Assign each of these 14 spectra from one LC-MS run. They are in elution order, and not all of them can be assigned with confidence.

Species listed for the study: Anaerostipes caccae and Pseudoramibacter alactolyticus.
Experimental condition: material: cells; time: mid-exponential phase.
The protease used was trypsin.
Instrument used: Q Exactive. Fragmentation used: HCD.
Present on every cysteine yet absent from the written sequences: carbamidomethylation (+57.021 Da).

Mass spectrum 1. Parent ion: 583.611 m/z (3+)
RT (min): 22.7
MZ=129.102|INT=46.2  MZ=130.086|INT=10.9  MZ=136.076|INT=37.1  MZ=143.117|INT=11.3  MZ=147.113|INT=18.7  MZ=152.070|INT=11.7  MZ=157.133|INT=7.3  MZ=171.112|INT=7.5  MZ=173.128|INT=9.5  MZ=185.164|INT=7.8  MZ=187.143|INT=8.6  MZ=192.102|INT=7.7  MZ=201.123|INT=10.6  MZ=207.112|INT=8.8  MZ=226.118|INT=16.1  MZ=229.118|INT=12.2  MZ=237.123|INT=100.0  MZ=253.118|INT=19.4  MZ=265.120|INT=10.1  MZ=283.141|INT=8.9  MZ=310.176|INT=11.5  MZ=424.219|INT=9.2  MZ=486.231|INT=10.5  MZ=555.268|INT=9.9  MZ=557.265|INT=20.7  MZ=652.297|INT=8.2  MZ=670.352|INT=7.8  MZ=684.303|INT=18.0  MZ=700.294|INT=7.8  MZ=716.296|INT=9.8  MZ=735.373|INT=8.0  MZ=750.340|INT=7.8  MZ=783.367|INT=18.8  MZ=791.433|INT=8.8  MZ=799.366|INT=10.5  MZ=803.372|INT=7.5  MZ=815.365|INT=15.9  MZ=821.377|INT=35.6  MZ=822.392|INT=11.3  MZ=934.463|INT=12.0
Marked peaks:
237.12  a2
129.10  y1-H2O
136.08  Imm-Y
821.38  b8
147.11  y1
815.37  y6
229.12  int(VE)
934.46  b9
310.18  y2
130.09  y1-NH3
201.12  int(VE-CO)
265.12  b2
716.30  y5
424.22  y3
750.34  b7
803.37  b8-H2O
Call: TYGNKGEAIVEM[Dioxidation]NYK
Est. probability: 0.60
Next best: none found

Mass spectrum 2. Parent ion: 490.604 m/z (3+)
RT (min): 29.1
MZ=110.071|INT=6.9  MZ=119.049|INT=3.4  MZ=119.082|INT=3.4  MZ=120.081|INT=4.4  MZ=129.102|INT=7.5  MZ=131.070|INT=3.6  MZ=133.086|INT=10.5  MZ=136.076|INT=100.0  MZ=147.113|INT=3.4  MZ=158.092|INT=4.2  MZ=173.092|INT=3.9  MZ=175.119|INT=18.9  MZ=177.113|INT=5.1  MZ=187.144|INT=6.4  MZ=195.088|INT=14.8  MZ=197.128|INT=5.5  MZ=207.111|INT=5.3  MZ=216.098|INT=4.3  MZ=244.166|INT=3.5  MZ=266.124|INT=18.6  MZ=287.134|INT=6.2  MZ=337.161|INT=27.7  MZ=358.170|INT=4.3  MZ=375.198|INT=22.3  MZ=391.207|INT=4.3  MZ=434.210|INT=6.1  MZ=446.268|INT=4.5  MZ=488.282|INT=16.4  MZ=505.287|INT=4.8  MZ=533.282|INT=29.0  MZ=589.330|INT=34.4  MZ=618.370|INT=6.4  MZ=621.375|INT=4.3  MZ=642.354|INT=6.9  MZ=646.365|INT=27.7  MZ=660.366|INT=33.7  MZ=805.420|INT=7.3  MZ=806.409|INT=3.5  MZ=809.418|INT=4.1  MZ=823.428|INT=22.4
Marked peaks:
136.08  Imm-Y
589.33  y5
660.37  y6
533.28  b6
646.37  b7
337.16  b4
823.43  y7
375.20  y3
175.12  y1
266.12  b3
488.28  y4
195.09  b2
805.42  y7-H2O
110.07  Imm-H
642.35  y6-H2O
618.37  a7
287.13  y2-NH3
434.21  b5
197.13  int(PV)
505.29  a6
358.17  y3-NH3
158.09  y1-NH3
173.09  int(AT)
806.41  y7-NH3
Call: GHAAPVLYATLAER as its M+1 isotope
Est. probability: 0.99
Next best: none found
Theoretical neutral mass: 1467.7834 Da
Bond coverage: 11 of 13

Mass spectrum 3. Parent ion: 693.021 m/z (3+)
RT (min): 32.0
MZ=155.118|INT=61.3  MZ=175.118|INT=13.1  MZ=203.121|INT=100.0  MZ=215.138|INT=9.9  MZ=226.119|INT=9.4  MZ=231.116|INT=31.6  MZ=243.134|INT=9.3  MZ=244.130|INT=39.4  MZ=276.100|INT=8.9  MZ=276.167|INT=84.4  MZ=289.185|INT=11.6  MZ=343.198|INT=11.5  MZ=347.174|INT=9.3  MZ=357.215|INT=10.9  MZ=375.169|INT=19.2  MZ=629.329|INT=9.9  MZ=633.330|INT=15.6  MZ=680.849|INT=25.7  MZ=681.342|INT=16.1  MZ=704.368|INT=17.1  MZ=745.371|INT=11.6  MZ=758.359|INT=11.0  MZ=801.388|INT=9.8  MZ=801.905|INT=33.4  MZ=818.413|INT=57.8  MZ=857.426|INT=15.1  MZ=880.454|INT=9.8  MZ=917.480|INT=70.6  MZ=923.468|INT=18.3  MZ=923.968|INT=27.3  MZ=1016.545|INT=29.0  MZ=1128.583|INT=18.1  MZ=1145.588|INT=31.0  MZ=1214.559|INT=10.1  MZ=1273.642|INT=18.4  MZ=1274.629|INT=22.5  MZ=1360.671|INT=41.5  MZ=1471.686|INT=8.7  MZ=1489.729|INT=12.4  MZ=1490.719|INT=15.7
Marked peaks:
203.12  a2
276.17  y2
917.48  y8
818.41  y7
1360.67  y13
244.13  int(KD)
801.91  y15^2
231.12  b2
1145.59  y10
1016.55  y9
923.97  y18^2+i
680.85  y13^2
375.17  b4
1273.64  y12
923.47  y18^2
704.37  y6
633.33  y5
175.12  y1
1489.73  y14
745.37  y14^2
357.22  int(SGVL)
215.14  int(LE-CO)
801.39  y7-NH3
243.13  int(LE)
347.17  a4
276.10  int(MSG)
Call: VMSGVLESGAEVVNANKDTR as its M+1 isotope
Est. probability: 0.99
Next best: none found
Theoretical neutral mass: 2075.0317 Da
Bond coverage: 14 of 19

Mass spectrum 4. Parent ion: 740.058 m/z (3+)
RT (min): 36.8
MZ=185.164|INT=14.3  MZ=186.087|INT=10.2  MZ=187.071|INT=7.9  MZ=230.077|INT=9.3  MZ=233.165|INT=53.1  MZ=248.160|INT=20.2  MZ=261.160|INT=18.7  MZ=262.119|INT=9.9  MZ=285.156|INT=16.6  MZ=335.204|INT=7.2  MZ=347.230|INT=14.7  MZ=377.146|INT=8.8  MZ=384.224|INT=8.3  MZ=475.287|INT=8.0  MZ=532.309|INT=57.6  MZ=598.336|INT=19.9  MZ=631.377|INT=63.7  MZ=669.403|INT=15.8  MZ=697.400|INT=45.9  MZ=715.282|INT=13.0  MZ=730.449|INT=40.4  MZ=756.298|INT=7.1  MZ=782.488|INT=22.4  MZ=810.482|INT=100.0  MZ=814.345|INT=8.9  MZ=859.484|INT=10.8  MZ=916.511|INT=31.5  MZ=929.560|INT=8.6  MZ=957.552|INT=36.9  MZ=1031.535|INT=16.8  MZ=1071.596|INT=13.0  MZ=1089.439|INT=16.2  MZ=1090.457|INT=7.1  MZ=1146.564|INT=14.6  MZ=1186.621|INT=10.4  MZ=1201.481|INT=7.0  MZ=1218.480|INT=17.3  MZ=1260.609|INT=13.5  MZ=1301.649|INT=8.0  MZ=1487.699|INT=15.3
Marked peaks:
810.48  b7
631.38  y6
532.31  y5
233.17  int(IF-CO)
697.40  b6
730.45  y7
957.55  b8
916.51  y9
782.49  a7
248.16  y2
598.34  b5
261.16  int(IF)
1031.54  y10
285.16  int(VGQ)
669.40  a6
1487.70  b13
347.23  y3
1146.56  y11
185.16  a2
1260.61  y12
1071.60  b9
859.48  y8
1186.62  b10
186.09  int(GQ)
262.12  int(FN)
230.08  int(ND)
377.15  int(FND)
929.56  a8
384.22  int(VVGQ)
475.29  y4
1301.65  b11
187.07  int(GE)
Call: VLNRDVIFNDDGEVVGQVTK as its M+1 isotope
Est. probability: 0.99
Next best: none found
Theoretical neutral mass: 2216.1437 Da
Bond coverage: 14 of 19

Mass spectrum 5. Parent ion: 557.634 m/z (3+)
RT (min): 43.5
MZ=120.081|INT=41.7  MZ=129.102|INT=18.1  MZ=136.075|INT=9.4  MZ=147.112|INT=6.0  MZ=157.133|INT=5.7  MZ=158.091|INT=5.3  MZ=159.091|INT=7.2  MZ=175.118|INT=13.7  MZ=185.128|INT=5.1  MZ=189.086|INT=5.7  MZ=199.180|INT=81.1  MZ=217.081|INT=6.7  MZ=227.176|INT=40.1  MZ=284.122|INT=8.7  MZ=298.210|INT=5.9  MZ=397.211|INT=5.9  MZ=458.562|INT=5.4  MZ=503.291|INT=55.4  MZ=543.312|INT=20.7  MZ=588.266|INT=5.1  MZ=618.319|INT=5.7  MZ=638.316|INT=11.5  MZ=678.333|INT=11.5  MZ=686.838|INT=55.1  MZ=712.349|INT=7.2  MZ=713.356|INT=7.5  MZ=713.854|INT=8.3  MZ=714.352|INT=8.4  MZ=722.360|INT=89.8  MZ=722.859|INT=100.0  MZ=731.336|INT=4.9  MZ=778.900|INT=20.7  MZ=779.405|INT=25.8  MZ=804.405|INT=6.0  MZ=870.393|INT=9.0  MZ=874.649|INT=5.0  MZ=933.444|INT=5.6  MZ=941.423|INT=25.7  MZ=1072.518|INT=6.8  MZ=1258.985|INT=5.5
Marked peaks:
722.86  y11^2+i
722.36  y11^2
199.18  a2
503.29  y4
686.84  y10^2
227.18  b2
779.41  y12^2+i
778.90  y12^2
175.12  y1
638.32  y9^2
678.33  y10-NH3^2
870.39  int(PWREWD)
714.35  y11-NH3^2+i
713.85  y11-NH3^2
713.36  y11-H2O^2
159.09  Imm-W
1072.52  y8-NH3
804.41  y6
298.21  b3
618.32  y5
157.13  int(IA-CO)
933.44  y7
158.09  y1-NH3
185.13  int(IA)
Call: IIAPWREWDLQSR as its M+1 isotope
Est. probability: 0.99
Next best: none found
Theoretical neutral mass: 1668.8736 Da
Bond coverage: 9 of 12

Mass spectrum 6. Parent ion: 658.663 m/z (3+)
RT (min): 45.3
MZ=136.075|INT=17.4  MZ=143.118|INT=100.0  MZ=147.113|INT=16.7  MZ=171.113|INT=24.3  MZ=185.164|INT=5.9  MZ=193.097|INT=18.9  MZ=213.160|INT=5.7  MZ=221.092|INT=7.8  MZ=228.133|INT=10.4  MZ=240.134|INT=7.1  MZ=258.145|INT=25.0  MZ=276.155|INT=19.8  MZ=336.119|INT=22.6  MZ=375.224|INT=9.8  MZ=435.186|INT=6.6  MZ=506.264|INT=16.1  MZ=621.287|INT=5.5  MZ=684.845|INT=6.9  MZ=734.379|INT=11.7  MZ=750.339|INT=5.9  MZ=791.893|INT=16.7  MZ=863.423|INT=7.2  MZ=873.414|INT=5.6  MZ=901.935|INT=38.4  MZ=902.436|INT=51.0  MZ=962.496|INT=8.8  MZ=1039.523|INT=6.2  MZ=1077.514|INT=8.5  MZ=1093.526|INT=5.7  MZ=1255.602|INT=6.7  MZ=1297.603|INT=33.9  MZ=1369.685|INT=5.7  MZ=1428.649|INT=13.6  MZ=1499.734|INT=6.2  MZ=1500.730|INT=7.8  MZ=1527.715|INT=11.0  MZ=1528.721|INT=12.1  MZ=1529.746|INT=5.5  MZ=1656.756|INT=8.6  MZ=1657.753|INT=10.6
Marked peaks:
143.12  a2
902.44  y15^2+i
901.94  y15^2
258.15  y2-H2O
171.11  b2
336.12  int(GYD)
276.16  y2
193.10  int(GY-CO)
136.08  Imm-Y
147.11  y1
791.89  y13^2
506.26  y4
734.38  y12^2
228.13  b3
375.22  y3
221.09  int(GY)
684.85  y11^2
1255.60  y10
435.19  int(GYDV)
1039.52  y8
185.16  int(VL-CO)
213.16  int(VL)
621.29  y5
Call: GIGYDVLTDRYVDMVEK as its M+1 isotope
Est. probability: 0.99
Next best: none found
Theoretical neutral mass: 1971.9612 Da
Bond coverage: 12 of 16

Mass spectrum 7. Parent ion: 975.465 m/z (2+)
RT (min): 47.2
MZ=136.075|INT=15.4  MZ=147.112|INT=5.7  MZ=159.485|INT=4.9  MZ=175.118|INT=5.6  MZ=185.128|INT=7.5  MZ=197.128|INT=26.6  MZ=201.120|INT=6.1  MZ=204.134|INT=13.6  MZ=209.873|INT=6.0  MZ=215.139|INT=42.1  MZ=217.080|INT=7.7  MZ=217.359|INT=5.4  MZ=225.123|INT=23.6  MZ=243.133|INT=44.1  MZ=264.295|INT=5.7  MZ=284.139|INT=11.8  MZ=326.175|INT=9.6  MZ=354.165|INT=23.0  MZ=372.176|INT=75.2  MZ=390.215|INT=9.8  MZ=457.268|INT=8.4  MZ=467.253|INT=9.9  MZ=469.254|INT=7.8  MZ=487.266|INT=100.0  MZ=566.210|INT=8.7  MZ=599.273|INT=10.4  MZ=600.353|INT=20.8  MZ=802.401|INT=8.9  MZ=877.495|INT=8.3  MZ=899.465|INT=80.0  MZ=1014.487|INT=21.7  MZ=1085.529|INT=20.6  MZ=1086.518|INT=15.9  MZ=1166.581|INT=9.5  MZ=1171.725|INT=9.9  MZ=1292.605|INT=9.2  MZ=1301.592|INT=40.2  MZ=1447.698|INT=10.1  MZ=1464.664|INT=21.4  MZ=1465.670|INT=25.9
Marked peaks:
487.27  y4
899.47  y8
372.18  b3
243.13  b2
215.14  a2
1301.59  y12
1465.67  y13+i
225.12  b2-H2O
354.17  b3-H2O
1014.49  y9
1464.66  y13
600.35  y5
1085.53  y10
136.08  Imm-Y
204.13  y2
284.14  int(PW)
599.27  y11-NH3^2
467.25  b4-H2O
390.22  y3
802.40  y7
469.25  y4-H2O
217.08  int(SE)
147.11  y1
Call: EIEIYSEADPSDLPWGK as its M+1 isotope
Est. probability: 0.99
Next best: none found
Theoretical neutral mass: 1947.9102 Da
Bond coverage: 13 of 16

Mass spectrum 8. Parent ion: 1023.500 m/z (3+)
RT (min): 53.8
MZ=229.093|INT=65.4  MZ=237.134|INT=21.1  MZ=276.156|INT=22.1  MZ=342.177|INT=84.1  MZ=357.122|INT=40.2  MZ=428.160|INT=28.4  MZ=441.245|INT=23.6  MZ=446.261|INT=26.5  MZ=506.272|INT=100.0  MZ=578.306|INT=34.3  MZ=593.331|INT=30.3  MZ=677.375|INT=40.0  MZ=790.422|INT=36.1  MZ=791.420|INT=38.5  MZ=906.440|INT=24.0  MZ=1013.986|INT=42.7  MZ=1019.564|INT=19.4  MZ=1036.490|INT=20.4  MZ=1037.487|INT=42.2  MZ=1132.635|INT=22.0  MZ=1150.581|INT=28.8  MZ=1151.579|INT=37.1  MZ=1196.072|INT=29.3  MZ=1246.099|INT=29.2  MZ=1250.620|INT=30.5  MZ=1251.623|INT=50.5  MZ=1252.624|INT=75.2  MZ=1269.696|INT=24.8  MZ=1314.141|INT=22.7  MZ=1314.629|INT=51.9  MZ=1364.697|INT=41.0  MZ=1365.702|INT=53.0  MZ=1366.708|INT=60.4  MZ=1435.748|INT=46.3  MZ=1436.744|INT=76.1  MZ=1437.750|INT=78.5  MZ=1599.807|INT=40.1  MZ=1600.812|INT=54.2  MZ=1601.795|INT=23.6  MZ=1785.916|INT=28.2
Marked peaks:
342.18  b3
229.09  b2
677.38  b6
578.31  b5
593.33  y5
1196.07  y21^2
446.26  y4
1269.70  y11
441.25  b4
1314.14  y23^2
276.16  y2
1132.64  y10
1019.56  y9
Call: NNLVHVMDGYFDQGAHHLNVNVFGIEK as its M+1 isotope
Est. probability: 0.85
Next best: none found
Theoretical neutral mass: 3066.4770 Da
Bond coverage: 11 of 26

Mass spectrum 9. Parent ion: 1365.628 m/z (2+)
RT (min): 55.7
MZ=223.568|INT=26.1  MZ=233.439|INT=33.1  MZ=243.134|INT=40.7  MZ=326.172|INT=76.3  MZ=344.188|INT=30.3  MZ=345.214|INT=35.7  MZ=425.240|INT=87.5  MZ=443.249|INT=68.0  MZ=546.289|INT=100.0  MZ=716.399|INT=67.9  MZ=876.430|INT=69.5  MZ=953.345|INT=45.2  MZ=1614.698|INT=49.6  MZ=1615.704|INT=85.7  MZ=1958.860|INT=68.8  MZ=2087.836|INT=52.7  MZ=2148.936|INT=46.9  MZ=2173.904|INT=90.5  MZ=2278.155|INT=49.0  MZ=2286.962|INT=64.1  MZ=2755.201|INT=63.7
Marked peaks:
546.29  y6
425.24  b4-H2O
326.17  b3-H2O
876.43  y9
443.25  b4
716.40  y8
243.13  b2
345.21  y3
344.19  b3
Call: EITVLSEDDLDCDFSLCGLGGSPTK as its M+2 isotope
Est. probability: 0.90
Next best: none found
Theoretical neutral mass: 2727.2255 Da
Bond coverage: 7 of 24

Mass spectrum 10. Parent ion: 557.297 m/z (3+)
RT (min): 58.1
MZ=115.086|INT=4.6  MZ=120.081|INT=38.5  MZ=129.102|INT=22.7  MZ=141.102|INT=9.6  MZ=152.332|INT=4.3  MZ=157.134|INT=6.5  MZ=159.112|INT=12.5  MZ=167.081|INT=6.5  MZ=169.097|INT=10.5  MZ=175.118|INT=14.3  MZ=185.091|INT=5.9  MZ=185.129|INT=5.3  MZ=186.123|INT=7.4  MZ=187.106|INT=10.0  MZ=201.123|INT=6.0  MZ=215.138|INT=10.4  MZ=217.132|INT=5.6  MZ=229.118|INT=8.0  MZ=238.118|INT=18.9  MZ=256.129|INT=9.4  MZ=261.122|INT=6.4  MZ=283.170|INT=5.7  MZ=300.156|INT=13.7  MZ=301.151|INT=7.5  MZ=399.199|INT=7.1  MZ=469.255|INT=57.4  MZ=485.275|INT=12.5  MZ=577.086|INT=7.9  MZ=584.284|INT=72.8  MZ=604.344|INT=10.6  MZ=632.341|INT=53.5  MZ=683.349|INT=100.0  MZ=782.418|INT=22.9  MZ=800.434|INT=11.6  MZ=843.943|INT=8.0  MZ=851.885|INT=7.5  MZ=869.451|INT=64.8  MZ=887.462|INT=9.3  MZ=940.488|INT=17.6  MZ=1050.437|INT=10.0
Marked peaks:
683.35  y5
584.28  y4
869.45  y7
469.26  y3
632.34  b6
120.08  Imm-F
782.42  y6
238.12  int(PAS-H2O)
940.49  y8
175.12  y1
300.16  int(DLA)
485.28  b5
159.11  int(SV-CO)
800.43  b8
604.34  a6
169.10  b2-NH3
187.11  int(SV)
256.13  int(PAS)
887.46  b9
229.12  int(DL)
301.15  b3
186.12  b2
157.13  int(LA-CO)
201.12  int(DL-CO)
185.13  int(LA)
Call: GKDLAFPASVVDFFR as its M+1 isotope
Est. probability: 0.99
Next best: none found
Theoretical neutral mass: 1667.8671 Da
Bond coverage: 11 of 14

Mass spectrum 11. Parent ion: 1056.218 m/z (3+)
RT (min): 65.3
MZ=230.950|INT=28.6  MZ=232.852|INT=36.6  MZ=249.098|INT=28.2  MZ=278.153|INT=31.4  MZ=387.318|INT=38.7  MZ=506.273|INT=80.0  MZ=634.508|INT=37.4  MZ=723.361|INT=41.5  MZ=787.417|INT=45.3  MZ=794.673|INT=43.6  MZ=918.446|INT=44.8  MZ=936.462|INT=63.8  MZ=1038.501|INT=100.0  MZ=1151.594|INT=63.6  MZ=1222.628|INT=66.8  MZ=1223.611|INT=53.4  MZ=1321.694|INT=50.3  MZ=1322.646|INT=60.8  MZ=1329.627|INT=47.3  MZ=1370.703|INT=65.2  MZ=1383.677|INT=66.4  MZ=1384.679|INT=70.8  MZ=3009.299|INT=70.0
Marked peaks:
1038.50  y9
1384.68  b13+i
1222.63  y11
1383.68  b13
1151.59  y10
1321.69  y12
278.15  y2
Call: KDLGMIAATYGYVYVAQVAIGADKNQFMK as its M+1 isotope
Est. probability: 0.60
Next best: none found

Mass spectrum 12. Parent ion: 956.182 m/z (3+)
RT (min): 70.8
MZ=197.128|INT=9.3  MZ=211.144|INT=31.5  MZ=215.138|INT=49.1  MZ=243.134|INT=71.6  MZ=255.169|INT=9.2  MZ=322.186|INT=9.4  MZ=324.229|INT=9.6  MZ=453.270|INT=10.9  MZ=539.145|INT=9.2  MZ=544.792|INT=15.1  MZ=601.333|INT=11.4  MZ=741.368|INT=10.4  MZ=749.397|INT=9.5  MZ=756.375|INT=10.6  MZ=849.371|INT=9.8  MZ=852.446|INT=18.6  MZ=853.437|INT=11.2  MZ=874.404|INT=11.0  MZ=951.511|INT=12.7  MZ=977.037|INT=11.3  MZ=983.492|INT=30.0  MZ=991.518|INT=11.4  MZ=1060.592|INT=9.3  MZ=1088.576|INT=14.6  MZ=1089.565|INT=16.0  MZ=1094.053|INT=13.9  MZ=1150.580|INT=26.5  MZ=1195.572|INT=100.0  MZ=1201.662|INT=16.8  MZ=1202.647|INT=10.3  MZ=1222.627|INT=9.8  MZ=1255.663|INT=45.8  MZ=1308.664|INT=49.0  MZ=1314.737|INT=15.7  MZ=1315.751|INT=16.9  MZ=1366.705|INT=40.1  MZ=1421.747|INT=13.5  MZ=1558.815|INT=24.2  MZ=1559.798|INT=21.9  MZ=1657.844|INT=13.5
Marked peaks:
1195.57  y10
243.13  b2
215.14  a2
1308.66  y11
1255.66  y22^2
211.14  int(IP)
983.49  y8
1150.58  y20^2
1558.82  y13
1094.05  y19^2
1421.75  y12
1657.84  y14
453.27  b4
756.38  y6
324.23  int(LIP)
322.19  y2
Call: ELIPLLEDGQ[Deamidated]VVHIIPDNLGTFEFR as its M+1 isotope
Est. probability: 0.85
Next best: ELIPLLEDGQVVHIIPDNLGTFEFR as its M+2 isotope - 0.05
The 1 Da shift has two readings: isotope or deamidation.
Theoretical neutral mass: 2864.4960 Da
Bond coverage: 13 of 24

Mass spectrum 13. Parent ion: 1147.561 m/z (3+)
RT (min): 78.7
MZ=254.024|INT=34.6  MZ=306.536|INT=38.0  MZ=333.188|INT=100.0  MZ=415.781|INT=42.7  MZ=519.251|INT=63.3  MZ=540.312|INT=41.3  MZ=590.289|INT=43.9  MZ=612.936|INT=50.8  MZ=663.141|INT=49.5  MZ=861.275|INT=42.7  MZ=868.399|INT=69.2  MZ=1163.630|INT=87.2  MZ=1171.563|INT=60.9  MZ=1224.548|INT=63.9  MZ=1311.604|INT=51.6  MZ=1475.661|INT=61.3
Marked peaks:
333.19  y3
1163.63  b13
868.40  y8
519.25  y5
590.29  y6
540.31  b6
Call: AVANIAGPIADAVIGM[Oxidation]DASDIYAVDAAMFAADGTR as its M+1 isotope
Est. probability: 0.55
Next best: AVANIAGPIADAVIGMDASDIYAVDAAM[Oxidation]FAADGTR as its M+1 isotope - 0.05
These differ only in where the modification sits.

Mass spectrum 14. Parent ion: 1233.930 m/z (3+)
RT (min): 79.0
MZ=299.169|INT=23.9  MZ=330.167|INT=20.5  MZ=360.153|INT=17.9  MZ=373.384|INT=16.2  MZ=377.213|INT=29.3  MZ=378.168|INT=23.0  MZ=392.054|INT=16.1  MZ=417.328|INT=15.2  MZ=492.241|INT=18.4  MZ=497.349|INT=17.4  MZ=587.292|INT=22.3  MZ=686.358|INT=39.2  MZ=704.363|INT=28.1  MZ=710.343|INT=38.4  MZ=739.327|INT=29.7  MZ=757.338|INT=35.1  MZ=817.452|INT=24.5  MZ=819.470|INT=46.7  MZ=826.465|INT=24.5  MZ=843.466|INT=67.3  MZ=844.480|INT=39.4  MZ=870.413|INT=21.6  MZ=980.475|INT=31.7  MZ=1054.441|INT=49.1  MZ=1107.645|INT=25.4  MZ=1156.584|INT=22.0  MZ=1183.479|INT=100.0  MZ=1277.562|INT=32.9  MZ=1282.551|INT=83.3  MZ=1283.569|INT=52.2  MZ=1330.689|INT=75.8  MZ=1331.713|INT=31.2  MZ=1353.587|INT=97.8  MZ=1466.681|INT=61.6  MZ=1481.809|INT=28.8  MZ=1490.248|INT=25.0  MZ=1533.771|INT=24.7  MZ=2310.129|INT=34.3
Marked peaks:
1183.48  y10
1353.59  y12
1282.55  y11
843.47  b9
1466.68  y13
1054.44  y9
710.34  y6
377.21  y3
299.17  b3
1156.58  b12
330.17  int(DTL)
492.24  y4
Call: IQGIGAGFVPDTLNTDIYDEIIAVENDDAFDTTR as its M+1 isotope
Est. probability: 0.85
Next best: IQGIGAGFVPDTLN[Deamidated]TDIYDEIIAVENDDAFDTTR - 0.05
The 1 Da shift has two readings: isotope or deamidation.
Theoretical neutral mass: 3697.7635 Da
Bond coverage: 11 of 33